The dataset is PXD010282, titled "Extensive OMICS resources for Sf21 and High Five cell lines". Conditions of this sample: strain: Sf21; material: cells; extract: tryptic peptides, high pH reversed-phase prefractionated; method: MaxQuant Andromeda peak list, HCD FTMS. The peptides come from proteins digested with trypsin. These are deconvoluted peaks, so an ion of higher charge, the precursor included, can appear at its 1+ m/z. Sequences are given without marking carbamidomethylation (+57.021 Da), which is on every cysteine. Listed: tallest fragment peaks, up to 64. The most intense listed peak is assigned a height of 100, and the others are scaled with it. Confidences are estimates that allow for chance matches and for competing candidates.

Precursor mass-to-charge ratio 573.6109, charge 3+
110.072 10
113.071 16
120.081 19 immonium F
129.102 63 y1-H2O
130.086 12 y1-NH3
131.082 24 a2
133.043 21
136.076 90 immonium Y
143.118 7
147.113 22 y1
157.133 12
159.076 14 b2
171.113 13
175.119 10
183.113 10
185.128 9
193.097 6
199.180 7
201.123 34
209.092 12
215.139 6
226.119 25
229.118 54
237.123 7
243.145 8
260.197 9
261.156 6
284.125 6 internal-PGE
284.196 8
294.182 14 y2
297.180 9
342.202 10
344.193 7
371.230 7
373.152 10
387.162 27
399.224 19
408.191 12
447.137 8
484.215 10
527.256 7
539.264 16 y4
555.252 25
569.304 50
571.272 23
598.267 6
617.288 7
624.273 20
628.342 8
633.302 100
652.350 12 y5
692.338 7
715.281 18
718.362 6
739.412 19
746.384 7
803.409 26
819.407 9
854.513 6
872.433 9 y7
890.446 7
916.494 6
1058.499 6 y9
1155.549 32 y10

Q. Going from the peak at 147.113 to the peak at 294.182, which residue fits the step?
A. The residue mass of phenylalanine (F) is 147.068, which matches the gap of 147.069.

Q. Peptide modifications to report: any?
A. None.

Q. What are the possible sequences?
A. GTYNKPGEGYLMNFK
Est. probability: 99%